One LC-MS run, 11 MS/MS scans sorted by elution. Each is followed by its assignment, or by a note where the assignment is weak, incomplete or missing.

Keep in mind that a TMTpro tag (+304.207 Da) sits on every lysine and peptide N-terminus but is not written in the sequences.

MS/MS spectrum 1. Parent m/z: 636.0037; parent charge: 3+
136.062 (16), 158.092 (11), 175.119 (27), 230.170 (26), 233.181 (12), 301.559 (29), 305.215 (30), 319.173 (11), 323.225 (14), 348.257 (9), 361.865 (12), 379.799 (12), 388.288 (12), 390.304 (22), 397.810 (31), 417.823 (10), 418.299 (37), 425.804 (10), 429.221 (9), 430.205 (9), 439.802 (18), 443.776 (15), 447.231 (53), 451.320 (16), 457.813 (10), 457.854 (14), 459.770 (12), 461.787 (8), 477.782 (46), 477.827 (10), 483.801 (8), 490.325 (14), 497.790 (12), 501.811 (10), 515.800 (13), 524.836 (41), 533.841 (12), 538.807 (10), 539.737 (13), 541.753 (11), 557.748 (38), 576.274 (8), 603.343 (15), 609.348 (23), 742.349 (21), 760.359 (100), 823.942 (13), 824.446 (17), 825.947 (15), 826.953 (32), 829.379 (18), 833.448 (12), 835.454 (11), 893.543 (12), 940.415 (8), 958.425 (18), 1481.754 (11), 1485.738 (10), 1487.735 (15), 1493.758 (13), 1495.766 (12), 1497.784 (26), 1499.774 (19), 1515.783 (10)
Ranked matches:
1. IKES(+79.97)PSEQGSR: almost certain
Molecular formula: C65[13C]14H135N18[15N]4O29P; Matched intensity: 39%
Fragment ions:
136.062 16 ?
158.092 11 y1-NH3
175.119 27 y1
230.170 26 ?
233.181 12 ?
301.559 29 ?
305.215 30 cleaved tag
319.173 11 y3
323.225 14 ?
348.257 9 ?
361.865 12 ?
379.799 12 ?
388.288 12 ?
390.304 22 a1
397.810 31 ?
417.823 10 ?
418.299 37 b1
425.804 10 b2^2
429.221 9 y4-H2O
430.205 9 y4-NH3
439.802 18 ?
443.776 15 ?
447.231 53 y4
451.320 16 ?
457.813 10 ?
457.854 14 ?
459.770 12 ?
461.787 8 ?
477.782 46 ?
477.827 10 ?
483.801 8 ?
490.325 14 b3^2
497.790 12 ?
501.811 10 ?
515.800 13 ?
524.836 41 b4-H3PO4^2
533.841 12 ?
538.807 10 ?
539.737 13 ?
541.753 11 ?
557.748 38 ?
576.274 8 y5
603.343 15 prec-H3PO4^3
609.348 23 ?
742.349 21 y7-H2O
760.359 100 y7
823.942 13 ?
824.446 17 ?
825.947 15 ?
826.953 32 ?
829.379 18 y8-H3PO4
833.448 12 ?
835.454 11 ?
893.543 12 ?
940.415 8 ?
958.425 18 y9-H3PO4
1481.754 11 ?
1485.738 10 ?
1487.735 15 ?
1493.758 13 ?
1495.766 12 ?
1497.784 26 ?
1499.774 19 ?
1515.783 10 ?

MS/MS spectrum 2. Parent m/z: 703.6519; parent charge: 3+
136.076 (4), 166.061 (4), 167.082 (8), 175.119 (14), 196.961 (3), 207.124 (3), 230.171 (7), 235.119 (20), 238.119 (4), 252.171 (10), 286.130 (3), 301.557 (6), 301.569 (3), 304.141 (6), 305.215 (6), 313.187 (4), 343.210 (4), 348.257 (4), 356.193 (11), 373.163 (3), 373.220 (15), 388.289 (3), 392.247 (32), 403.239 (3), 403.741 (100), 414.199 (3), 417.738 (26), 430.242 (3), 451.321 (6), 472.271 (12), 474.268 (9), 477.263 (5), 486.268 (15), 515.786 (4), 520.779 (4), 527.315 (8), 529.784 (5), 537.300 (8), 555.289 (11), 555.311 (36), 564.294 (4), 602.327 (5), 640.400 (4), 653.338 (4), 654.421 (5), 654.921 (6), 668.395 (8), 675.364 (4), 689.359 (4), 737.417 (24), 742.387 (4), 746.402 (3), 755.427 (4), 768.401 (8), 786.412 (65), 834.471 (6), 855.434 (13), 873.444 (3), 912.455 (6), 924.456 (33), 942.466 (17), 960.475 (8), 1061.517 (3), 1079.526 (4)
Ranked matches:
1. SYIS(+79.97)PHSS(+79.97)PSQTPTR: highly likely
Molecular formula: C78[13C]7H136N22[15N]2O34P2; Matched intensity: 51%
Fragment ions:
136.076 4 imm Y
166.061 4 ?
167.082 8 ?
175.119 14 y1
196.961 3 ?
207.124 3 int. PH-CO
230.171 7 ?
235.119 20 int. PH
238.119 4 ?
252.171 10 ?
286.130 3 ?
301.557 6 ?
301.569 3 ?
304.141 6 ?
305.215 6 cleaved tag
313.187 4 ?
343.210 4 ?
348.257 4 ?
356.193 11 y3-NH3
373.163 3 ?
373.220 15 y3
388.289 3 ?
392.247 32 b1
403.239 3 ?
403.741 100 ?
414.199 3 int. PSQT
417.738 26 ?
430.242 3 ?
451.321 6 ?
472.271 12 ?
474.268 9 y4
477.263 5 ?
486.268 15 b6-H3PO4^2
515.786 4 ?
520.779 4 ?
527.315 8 a2
529.784 5 b7-H3PO4^2
537.300 8 b2-H2O
555.289 11 ?
555.311 36 b2
564.294 4 ?
602.327 5 y5
640.400 4 a3
653.338 4 ?
654.421 5 ?
654.921 6 ?
668.395 8 b3
675.364 4 ?
689.359 4 y6
737.417 24 b4-H3PO4
742.387 4 ?
746.402 3 ?
755.427 4 ?
768.401 8 y7-H2O
786.412 65 y7
834.471 6 b5-H3PO4
855.434 13 y8-H3PO4
873.444 3 ?
912.455 6 ?
924.456 33 ?
942.466 17 y9-H3PO4
960.475 8 ?
1061.517 3 ?
1079.526 4 y10-H3PO4

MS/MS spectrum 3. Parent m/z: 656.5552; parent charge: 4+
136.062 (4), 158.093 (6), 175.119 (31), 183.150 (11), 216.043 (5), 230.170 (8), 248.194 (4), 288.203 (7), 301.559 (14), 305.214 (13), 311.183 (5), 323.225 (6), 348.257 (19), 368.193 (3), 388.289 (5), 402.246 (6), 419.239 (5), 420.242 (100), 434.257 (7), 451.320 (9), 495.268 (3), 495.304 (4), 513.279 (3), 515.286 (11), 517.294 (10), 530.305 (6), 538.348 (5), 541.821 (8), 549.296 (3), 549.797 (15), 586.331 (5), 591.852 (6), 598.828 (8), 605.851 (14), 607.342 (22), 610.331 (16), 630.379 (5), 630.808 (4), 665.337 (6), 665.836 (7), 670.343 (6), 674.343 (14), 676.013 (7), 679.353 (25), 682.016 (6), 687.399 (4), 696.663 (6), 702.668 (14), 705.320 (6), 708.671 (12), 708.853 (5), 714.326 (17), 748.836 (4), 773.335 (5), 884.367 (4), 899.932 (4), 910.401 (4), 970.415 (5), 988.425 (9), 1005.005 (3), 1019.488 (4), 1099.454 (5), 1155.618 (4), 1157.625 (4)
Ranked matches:
1. DPLGARDS(+79.97)PGRESQY(+79.97)QNLR: more likely than not
2. DPLGARDS(+79.97)PGRES(+79.97)QYQNLR: less likely
The site of the modification is ambiguous.
Fragment ions, assuming the first:
136.062 4 ?
158.093 6 y1-NH3
175.119 31 y1
183.150 11 ?
216.043 5 imm Y(ph)
230.170 8 ?
248.194 4 ?
288.203 7 y2
301.559 14 ?
305.214 13 cleaved tag
311.183 5 int. PGR
323.225 6 ?
348.257 19 ?
368.193 3 ?
388.289 5 ?
402.246 6 y3
419.239 5 ?
420.242 100 b1
434.257 7 ?
451.320 9 ?
495.268 3 ?
495.304 4 int. PLGAR
513.279 3 y4-NH3
515.286 11 b7^2
517.294 10 b2
530.305 6 y4
538.348 5 ?
541.821 8 ?
549.296 3 ?
549.797 15 b8-H3PO4^2
586.331 5 ?
591.852 6 ?
598.828 8 ?
605.851 14 ?
607.342 22 ?
610.331 16 int. PLGARD
630.379 5 b3
630.808 4 ?
665.337 6 ?
665.836 7 ?
670.343 6 ?
674.343 14 ?
676.013 7 ?
679.353 25 ?
682.016 6 ?
687.399 4 b4
696.663 6 ?
702.668 14 ?
705.320 6 y11-H2O^2
708.671 12 ?
708.853 5 ?
714.326 17 y11^2
748.836 4 y12-H3PO4^2
773.335 5 y5
884.367 4 y6-NH3
899.932 4 ?
910.401 4 ?
970.415 5 y7-H2O
988.425 9 y7
1005.005 3 ?
1019.488 4 ?
1099.454 5 y8-H2O
1155.618 4 ?
1157.625 4 ?

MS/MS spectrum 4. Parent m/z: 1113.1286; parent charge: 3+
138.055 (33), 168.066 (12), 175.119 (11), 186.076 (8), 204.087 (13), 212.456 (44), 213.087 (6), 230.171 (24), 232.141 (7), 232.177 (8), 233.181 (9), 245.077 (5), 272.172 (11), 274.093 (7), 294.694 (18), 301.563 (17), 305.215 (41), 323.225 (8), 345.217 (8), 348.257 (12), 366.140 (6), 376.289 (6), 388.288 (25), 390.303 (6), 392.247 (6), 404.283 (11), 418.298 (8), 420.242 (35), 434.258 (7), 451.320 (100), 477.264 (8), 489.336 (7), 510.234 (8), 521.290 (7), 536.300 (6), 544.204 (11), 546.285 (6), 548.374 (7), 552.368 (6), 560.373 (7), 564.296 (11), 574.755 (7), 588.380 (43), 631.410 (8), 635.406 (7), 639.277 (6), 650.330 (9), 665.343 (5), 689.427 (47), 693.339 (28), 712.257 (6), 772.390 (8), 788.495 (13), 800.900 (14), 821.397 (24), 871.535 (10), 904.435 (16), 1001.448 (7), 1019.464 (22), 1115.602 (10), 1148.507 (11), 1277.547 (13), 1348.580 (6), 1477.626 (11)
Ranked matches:
1. DGSEQT(+79.97)DEEAEGPFS(+79.97)DDEM(+15.99)VTHK: almost certain
Molecular formula: C119[13C]14H205N29[15N]4O60P2S; Matched intensity: 55%
Fragment ions:
138.055 33 ?
168.066 12 ?
175.119 11 ?
186.076 8 ?
204.087 13 ?
212.456 44 ?
213.087 6 ?
230.171 24 ?
232.141 7 ?
232.177 8 ?
233.181 9 ?
245.077 5 int. DE
272.172 11 ?
274.093 7 ?
294.694 18 y2^2
301.563 17 ?
305.215 41 cleaved tag
323.225 8 ?
345.217 8 y3^2
348.257 12 ?
366.140 6 ?
376.289 6 ?
388.288 25 ?
390.303 6 ?
392.247 6 a1
404.283 11 ?
418.298 8 ?
420.242 35 b1
434.258 7 ?
451.320 100 y1
477.264 8 b2
489.336 7 ?
510.234 8 ?
521.290 7 ?
536.300 6 a3
544.204 11 ?
546.285 6 b3-H2O
548.374 7 ?
552.368 6 ?
560.373 7 ?
564.296 11 b3
574.755 7 ?
588.380 43 y2
631.410 8 ?
635.406 7 ?
639.277 6 ?
650.330 9 ?
665.343 5 a4
689.427 47 y3
693.339 28 b4
712.257 6 ?
772.390 8 ?
788.495 13 y4
800.900 14 ?
821.397 24 b5
871.535 10 y5-CH4SO
904.435 16 b6-H3PO4
1001.448 7 ?
1019.464 22 b7-H3PO4
1115.602 10 y7-CH4SO
1148.507 11 b8-H3PO4
1277.547 13 b9-H3PO4
1348.580 6 b10-H3PO4
1477.626 11 b11-H3PO4

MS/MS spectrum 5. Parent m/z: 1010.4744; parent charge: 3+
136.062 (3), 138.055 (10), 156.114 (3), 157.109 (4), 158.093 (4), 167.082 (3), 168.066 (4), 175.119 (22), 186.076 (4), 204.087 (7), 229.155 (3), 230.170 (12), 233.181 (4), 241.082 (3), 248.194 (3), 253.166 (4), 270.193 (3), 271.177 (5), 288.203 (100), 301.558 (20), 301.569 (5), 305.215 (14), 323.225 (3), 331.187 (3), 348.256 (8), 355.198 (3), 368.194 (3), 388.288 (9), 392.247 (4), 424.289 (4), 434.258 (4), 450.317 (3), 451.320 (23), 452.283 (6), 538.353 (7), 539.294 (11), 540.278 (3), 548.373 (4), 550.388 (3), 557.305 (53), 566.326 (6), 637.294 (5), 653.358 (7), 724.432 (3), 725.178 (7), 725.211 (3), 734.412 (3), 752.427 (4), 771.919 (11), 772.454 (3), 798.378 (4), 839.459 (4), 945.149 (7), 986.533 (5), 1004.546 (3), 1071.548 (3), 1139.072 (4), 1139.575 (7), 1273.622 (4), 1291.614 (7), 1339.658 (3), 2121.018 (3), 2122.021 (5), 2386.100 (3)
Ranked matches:
1. FNSVSSYSDSRKS(+79.97)S(+79.97)GDGPDLR: about even
2. FNSVSSYSDS(+79.97)RKSS(+79.97)GDGPDLR: less likely
3. FNSVSSYSDS(+79.97)RKS(+79.97)SGDGPDLR: less likely
4. FNSVSS(+79.97)YSDSRKSS(+79.97)GDGPDLR: less likely
The site of the modification is ambiguous.
Fragment ions, assuming the first:
136.062 3 ?
138.055 10 ?
156.114 3 ?
157.109 4 y1-H2O
158.093 4 y1-NH3
167.082 3 ?
168.066 4 ?
175.119 22 y1
186.076 4 ?
204.087 7 ?
229.155 3 ?
230.170 12 ?
233.181 4 ?
241.082 3 ?
248.194 3 ?
253.166 4 ?
270.193 3 y2-H2O
271.177 5 y2-NH3
288.203 100 y2
301.558 20 ?
301.569 5 ?
305.215 14 cleaved tag
323.225 3 ?
331.187 3 ?
348.256 8 ?
355.198 3 ?
368.194 3 ?
388.288 9 ?
392.247 4 ?
424.289 4 a1
434.258 4 ?
450.317 3 ?
451.320 23 ?
452.283 6 b1
538.353 7 ?
539.294 11 y5-H2O
540.278 3 y5-NH3
548.373 4 ?
550.388 3 ?
557.305 53 y5
566.326 6 b2
637.294 5 ?
653.358 7 b3
724.432 3 a4
725.178 7 ?
725.211 3 ?
734.412 3 b4-H2O
752.427 4 b4
771.919 11 ?
772.454 3 ?
798.378 4 y8-H3PO4
839.459 4 b5
945.149 7 ?
986.533 5 ?
1004.546 3 ?
1071.548 3 b7-H2O
1139.072 4 ?
1139.575 7 ?
1273.622 4 ?
1291.614 7 b9
1339.658 3 ?
2121.018 3 ?
2122.021 5 ?
2386.100 3 ?

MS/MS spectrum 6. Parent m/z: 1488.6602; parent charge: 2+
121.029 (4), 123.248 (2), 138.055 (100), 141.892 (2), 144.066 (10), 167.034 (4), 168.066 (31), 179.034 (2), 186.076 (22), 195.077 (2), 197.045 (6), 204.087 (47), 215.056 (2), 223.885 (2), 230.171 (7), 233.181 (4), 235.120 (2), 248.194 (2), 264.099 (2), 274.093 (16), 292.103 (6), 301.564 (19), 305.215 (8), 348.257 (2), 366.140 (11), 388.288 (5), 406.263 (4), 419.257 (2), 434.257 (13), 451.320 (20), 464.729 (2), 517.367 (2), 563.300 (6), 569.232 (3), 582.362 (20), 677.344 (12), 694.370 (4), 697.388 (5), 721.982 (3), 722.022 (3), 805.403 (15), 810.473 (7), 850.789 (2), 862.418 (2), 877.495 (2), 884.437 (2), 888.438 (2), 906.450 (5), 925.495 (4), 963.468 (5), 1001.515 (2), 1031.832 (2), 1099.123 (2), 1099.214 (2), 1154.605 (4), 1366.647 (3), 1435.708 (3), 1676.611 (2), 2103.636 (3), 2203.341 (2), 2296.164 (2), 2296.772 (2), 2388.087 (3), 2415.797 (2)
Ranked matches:
1. EENQTGPTTT(+79.97)PS(+79.97)DTQDLDMK: less likely
2. EENQTGPTT(+79.97)T(+79.97)PSDTQDLDMK: less likely
3. EENQTGPT(+79.97)TT(+79.97)PSDTQDLDMK: less likely
4. EENQTGPT(+79.97)TTPS(+79.97)DTQDLDMK: less likely
The site of the modification is ambiguous.
Fragment ions, assuming the first:
121.029 4 ?
123.248 2 ?
138.055 100 ?
141.892 2 ?
144.066 10 ?
167.034 4 ?
168.066 31 ?
179.034 2 ?
186.076 22 ?
195.077 2 ?
197.045 6 ?
204.087 47 ?
215.056 2 ?
223.885 2 ?
230.171 7 ?
233.181 4 ?
235.120 2 ?
248.194 2 ?
264.099 2 ?
274.093 16 ?
292.103 6 ?
301.564 19 ?
305.215 8 cleaved tag
348.257 2 ?
366.140 11 ?
388.288 5 ?
406.263 4 a1
419.257 2 ?
434.257 13 b1
451.320 20 y1
464.729 2 ?
517.367 2 ?
563.300 6 b2
569.232 3 ?
582.362 20 y2
677.344 12 b3
694.370 4 ?
697.388 5 y3
721.982 3 ?
722.022 3 ?
805.403 15 b4
810.473 7 y4
850.789 2 ?
862.418 2 ?
877.495 2 ?
884.437 2 ?
888.438 2 b5-H2O
906.450 5 b5
925.495 4 y5
963.468 5 b6
1001.515 2 ?
1031.832 2 ?
1099.123 2 ?
1099.214 2 ?
1154.605 4 y7
1366.647 3 ?
1435.708 3 y10-H3PO4
1676.611 2 ?
2103.636 3 ?
2203.341 2 ?
2296.164 2 ?
2296.772 2 ?
2388.087 3 ?
2415.797 2 ?

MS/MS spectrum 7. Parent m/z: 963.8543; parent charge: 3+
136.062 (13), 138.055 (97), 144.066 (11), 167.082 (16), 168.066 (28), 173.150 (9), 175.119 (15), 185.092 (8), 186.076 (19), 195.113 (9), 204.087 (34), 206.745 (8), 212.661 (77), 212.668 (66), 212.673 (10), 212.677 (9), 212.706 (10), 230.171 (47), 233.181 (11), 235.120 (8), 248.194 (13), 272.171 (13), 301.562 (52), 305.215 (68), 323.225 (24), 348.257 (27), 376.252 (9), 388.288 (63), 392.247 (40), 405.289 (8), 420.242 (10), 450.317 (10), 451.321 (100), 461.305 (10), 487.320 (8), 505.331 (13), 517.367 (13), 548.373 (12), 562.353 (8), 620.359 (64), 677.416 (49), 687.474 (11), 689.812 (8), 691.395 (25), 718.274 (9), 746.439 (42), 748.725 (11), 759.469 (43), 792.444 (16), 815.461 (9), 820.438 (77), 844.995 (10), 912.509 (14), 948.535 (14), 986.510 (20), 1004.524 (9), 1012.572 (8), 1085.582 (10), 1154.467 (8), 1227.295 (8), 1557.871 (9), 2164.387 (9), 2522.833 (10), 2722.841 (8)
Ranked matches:
1. SLDAEPSVPS(+79.97)AAKPSSPEK: more likely than not
2. SLDAEPSVPSAAKPSS(+79.97)PEK: less likely
The site of the modification is ambiguous.
Fragment ions, assuming the first:
136.062 13 ?
138.055 97 ?
144.066 11 ?
167.082 16 ?
168.066 28 ?
173.150 9 ?
175.119 15 ?
185.092 8 ?
186.076 19 ?
195.113 9 ?
204.087 34 ?
206.745 8 ?
212.661 77 ?
212.668 66 ?
212.673 10 ?
212.677 9 ?
212.706 10 ?
230.171 47 ?
233.181 11 ?
235.120 8 ?
248.194 13 ?
272.171 13 ?
301.562 52 ?
305.215 68 cleaved tag
323.225 24 ?
348.257 27 ?
376.252 9 ?
388.288 63 ?
392.247 40 b1
405.289 8 ?
420.242 10 ?
450.317 10 ?
451.321 100 y1
461.305 10 ?
487.320 8 b2-H2O
505.331 13 b2
517.367 13 ?
548.373 12 ?
562.353 8 y2-H2O
620.359 64 b3
677.416 49 y3
687.474 11 ?
689.812 8 ?
691.395 25 b4
718.274 9 ?
746.439 42 y4-H2O
748.725 11 ?
759.469 43 ?
792.444 16 a5
815.461 9 ?
820.438 77 b5
844.995 10 y11-H3PO4^2
912.509 14 ?
948.535 14 y6
986.510 20 b7-H2O
1004.524 9 b7
1012.572 8 ?
1085.582 10 b8-H2O
1154.467 8 ?
1227.295 8 ?
1557.871 9 ?
2164.387 9 ?
2522.833 10 ?
2722.841 8 ?

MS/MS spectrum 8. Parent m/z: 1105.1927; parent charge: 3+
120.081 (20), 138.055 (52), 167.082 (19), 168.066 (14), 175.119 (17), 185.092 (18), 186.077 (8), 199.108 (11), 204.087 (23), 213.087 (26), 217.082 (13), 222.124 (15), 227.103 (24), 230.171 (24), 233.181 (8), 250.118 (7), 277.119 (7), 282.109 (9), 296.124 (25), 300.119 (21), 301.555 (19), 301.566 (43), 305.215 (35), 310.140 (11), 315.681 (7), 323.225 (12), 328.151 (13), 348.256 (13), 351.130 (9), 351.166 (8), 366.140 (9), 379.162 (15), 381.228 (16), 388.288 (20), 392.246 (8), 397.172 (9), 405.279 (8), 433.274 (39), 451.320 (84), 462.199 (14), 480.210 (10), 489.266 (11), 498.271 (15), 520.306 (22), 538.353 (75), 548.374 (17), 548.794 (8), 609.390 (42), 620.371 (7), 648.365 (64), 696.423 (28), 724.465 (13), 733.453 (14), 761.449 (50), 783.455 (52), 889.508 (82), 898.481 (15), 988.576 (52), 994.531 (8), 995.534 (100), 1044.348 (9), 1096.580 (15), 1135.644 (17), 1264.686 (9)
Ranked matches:
1. QSQIQVFEDGADTTS(+79.97)PETPDSSASK: more likely than not
2. QSQIQVFEDGADT(+79.97)TSPETPDSSASK: less likely
3. QSQIQVFEDGADTT(+79.97)SPETPDSSASK: less likely
The site of the modification is ambiguous.
Fragment ions, assuming the first:
120.081 20 imm F
138.055 52 ?
167.082 19 ?
168.066 14 ?
175.119 17 ?
185.092 18 int. PD-CO
186.077 8 ?
199.108 11 int. TP
204.087 23 ?
213.087 26 int. PD
217.082 13 int. DT
222.124 15 ?
227.103 24 int. PE
230.171 24 ?
233.181 8 ?
250.118 7 ?
277.119 7 int. FE
282.109 9 int. PDS-H2O
296.124 25 ?
300.119 21 int. PDS
301.555 19 ?
301.566 43 ?
305.215 35 cleaved tag
310.140 11 int. PET-H2O
315.681 7 ?
323.225 12 ?
328.151 13 int. PET
348.256 13 ?
351.130 9 ?
351.166 8 ?
366.140 9 ?
379.162 15 ?
381.228 16 ?
388.288 20 ?
392.246 8 ?
397.172 9 ?
405.279 8 a1
433.274 39 b1
451.320 84 y1
462.199 14 ?
480.210 10 ?
489.266 11 y7-H2O^2
498.271 15 y7^2
520.306 22 b2
538.353 75 y2
548.374 17 ?
548.794 8 y8^2
609.390 42 y3
620.371 7 a3
648.365 64 b3
696.423 28 y4
724.465 13 ?
733.453 14 a4
761.449 50 b4
783.455 52 y5
889.508 82 b5
898.481 15 y6
988.576 52 b6
994.531 8 ?
995.534 100 y7
1044.348 9 ?
1096.580 15 y8
1135.644 17 b7
1264.686 9 b8

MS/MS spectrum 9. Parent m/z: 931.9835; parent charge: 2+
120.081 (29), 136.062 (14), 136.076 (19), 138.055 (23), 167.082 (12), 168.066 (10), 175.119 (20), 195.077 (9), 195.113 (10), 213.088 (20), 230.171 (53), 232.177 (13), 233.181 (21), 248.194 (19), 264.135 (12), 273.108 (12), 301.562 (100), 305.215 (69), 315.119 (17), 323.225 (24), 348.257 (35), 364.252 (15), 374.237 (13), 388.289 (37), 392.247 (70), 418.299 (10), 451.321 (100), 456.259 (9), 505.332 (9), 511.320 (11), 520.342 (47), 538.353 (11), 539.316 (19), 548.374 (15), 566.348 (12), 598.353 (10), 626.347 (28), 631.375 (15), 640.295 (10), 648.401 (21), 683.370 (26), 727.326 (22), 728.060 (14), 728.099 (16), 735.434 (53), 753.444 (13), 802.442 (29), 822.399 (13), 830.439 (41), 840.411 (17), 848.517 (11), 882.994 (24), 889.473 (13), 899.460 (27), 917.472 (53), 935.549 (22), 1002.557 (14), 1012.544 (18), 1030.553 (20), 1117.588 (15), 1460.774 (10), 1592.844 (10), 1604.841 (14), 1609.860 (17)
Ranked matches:
1. SFSGFSISQS(+79.97)K: almost certain
Molecular formula: C68[13C]14H130N15[15N]4O27P; Matched intensity: 52%
Fragment ions:
120.081 29 imm F
136.062 14 ?
136.076 19 ?
138.055 23 ?
167.082 12 ?
168.066 10 ?
175.119 20 ?
195.077 9 ?
195.113 10 ?
213.088 20 ?
230.171 53 ?
232.177 13 ?
233.181 21 ?
248.194 19 ?
264.135 12 ?
273.108 12 ?
301.562 100 ?
305.215 69 cleaved tag
315.119 17 ?
323.225 24 ?
348.257 35 ?
364.252 15 a1
374.237 13 ?
388.289 37 ?
392.247 70 b1
418.299 10 ?
451.321 100 y1
456.259 9 ?
505.332 9 ?
511.320 11 a2
520.342 47 y2-H3PO4
538.353 11 ?
539.316 19 b2
548.374 15 ?
566.348 12 ?
598.353 10 a3
626.347 28 b3
631.375 15 ?
640.295 10 ?
648.401 21 y3-H3PO4
683.370 26 b4
727.326 22 ?
728.060 14 ?
728.099 16 ?
735.434 53 y4-H3PO4
753.444 13 ?
802.442 29 a5
822.399 13 ?
830.439 41 b5
840.411 17 ?
848.517 11 y5-H3PO4
882.994 24 prec-H3PO4^2
889.473 13 a6
899.460 27 b6-H2O
917.472 53 b6
935.549 22 y6-H3PO4
1002.557 14 a7
1012.544 18 b7-H2O
1030.553 20 b7
1117.588 15 b8
1460.774 10 ?
1592.844 10 ?
1604.841 14 ?
1609.860 17 ?

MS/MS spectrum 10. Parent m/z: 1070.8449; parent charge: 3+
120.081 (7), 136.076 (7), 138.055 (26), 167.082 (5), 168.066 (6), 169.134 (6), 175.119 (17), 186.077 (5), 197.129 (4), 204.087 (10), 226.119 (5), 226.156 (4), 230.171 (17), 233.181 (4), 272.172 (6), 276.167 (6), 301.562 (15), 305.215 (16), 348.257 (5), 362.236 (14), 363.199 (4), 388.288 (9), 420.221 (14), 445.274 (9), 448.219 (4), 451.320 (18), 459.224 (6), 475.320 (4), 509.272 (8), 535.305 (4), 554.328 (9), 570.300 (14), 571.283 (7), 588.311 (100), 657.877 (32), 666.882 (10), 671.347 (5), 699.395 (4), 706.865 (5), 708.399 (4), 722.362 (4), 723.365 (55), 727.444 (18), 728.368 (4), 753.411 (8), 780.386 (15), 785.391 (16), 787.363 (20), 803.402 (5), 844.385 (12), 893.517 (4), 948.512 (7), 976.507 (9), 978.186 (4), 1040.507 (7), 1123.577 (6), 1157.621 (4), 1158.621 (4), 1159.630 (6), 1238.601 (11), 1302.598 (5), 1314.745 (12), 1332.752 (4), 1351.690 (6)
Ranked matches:
1. GM(+15.99)YDGPVFDLT(+79.97)TTPKGGT(+79.97)PAGSTR: less likely
2. GM(+15.99)YDGPVFDLTTT(+79.97)PKGGT(+79.97)PAGSTR: less likely
3. GM(+15.99)YDGPVFDLTT(+79.97)TPKGGT(+79.97)PAGSTR: less likely
The site of the modification is ambiguous.
Fragment ions, assuming the first:
120.081 7 imm F
136.076 7 imm Y
138.055 26 ?
167.082 5 ?
168.066 6 ?
169.134 6 int. PV-CO
175.119 17 y1
186.077 5 ?
197.129 4 int. PV
204.087 10 ?
226.119 5 int. PAG
226.156 4 ?
230.171 17 ?
233.181 4 ?
272.172 6 ?
276.167 6 y2
301.562 15 ?
305.215 16 cleaved tag
348.257 5 ?
362.236 14 b1
363.199 4 y3
388.288 9 ?
420.221 14 y4
445.274 9 b2-CH4SO
448.219 4 ?
451.320 18 ?
459.224 6 int. PVFD
475.320 4 ?
509.272 8 b2
535.305 4 ?
554.328 9 ?
570.300 14 y6-H2O
571.283 7 y6-NH3
588.311 100 y6
657.877 32 y11-H3PO4^2
666.882 10 ?
671.347 5 y7-H3PO4
699.395 4 ?
706.865 5 y11^2
708.399 4 y12-H3PO4^2
722.362 4 ?
723.365 55 b4-CH4SO
727.444 18 ?
728.368 4 y8-H3PO4
753.411 8 ?
780.386 15 b5-CH4SO
785.391 16 y9-H3PO4
787.363 20 b4
803.402 5 ?
844.385 12 b5
893.517 4 ?
948.512 7 ?
976.507 9 b7-CH4SO
978.186 4 ?
1040.507 7 b7
1123.577 6 b8-CH4SO
1157.621 4 ?
1158.621 4 ?
1159.630 6 ?
1238.601 11 b9-CH4SO
1302.598 5 b9
1314.745 12 y11-H3PO4
1332.752 4 ?
1351.690 6 b10-CH4SO

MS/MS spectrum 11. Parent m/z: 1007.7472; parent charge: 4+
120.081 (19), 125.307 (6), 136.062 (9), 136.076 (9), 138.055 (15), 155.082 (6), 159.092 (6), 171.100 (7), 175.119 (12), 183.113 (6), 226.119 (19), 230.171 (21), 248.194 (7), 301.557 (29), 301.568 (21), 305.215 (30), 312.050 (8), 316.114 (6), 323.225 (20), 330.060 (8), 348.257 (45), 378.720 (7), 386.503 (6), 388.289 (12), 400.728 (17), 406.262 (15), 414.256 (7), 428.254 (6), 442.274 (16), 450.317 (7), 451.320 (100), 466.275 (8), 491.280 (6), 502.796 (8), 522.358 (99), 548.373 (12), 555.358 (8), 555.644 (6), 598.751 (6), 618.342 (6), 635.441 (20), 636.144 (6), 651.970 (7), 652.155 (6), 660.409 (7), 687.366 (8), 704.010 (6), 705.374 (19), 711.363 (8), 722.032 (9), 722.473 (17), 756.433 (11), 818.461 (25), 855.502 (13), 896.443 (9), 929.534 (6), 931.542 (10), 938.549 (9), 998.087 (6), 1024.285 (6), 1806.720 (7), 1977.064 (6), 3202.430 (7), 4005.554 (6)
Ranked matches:
1. HLSNVSSTGS(+79.97)IDM(+15.99)VDS(+79.97)PQLATLADEVSASLAK: less likely
2. HLSNVSS(+79.97)TGSIDM(+15.99)VDS(+79.97)PQLATLADEVSASLAK: less likely
3. HLSNVSSTGSIDM(+15.99)VDS(+79.97)PQLAT(+79.97)LADEVSASLAK: less likely
4. HLSNVSSTGSIDM(+15.99)VDS(+79.97)PQLATLADEVS(+79.97)ASLAK: less likely
The site of the modification is ambiguous.
Fragment ions, assuming the first:
120.081 19 ?
125.307 6 ?
136.062 9 ?
136.076 9 ?
138.055 15 ?
155.082 6 ?
159.092 6 ?
171.100 7 ?
175.119 12 ?
183.113 6 ?
226.119 19 ?
230.171 21 ?
248.194 7 ?
301.557 29 ?
301.568 21 ?
305.215 30 cleaved tag
312.050 8 ?
316.114 6 int. ADE
323.225 20 ?
330.060 8 ?
348.257 45 ?
378.720 7 b4^2
386.503 6 ?
388.289 12 ?
400.728 17 ?
406.262 15 ?
414.256 7 ?
428.254 6 b5^2
442.274 16 b1
450.317 7 ?
451.320 100 y1
466.275 8 ?
491.280 6 ?
502.796 8 ?
522.358 99 y2
548.373 12 ?
555.358 8 b2
555.644 6 ?
598.751 6 ?
618.342 6 ?
635.441 20 y3
636.144 6 ?
651.970 7 ?
652.155 6 ?
660.409 7 ?
687.366 8 ?
704.010 6 ?
705.374 19 ?
711.363 8 ?
722.032 9 ?
722.473 17 y4
756.433 11 b4
818.461 25 ?
855.502 13 b5
896.443 9 ?
929.534 6 ?
931.542 10 ?
938.549 9 ?
998.087 6 ?
1024.285 6 ?
1806.720 7 ?
1977.064 6 ?
3202.430 7 ?
4005.554 6 ?

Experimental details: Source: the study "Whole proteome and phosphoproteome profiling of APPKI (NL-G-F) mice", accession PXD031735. The biological material was derived from Mus musculus. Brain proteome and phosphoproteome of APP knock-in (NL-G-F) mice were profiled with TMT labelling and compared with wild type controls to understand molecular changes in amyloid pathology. Sample details: material: brain. Protease for the digest: trypsin. Mass spectrometer Q Exactive HF, fragmentation HCD.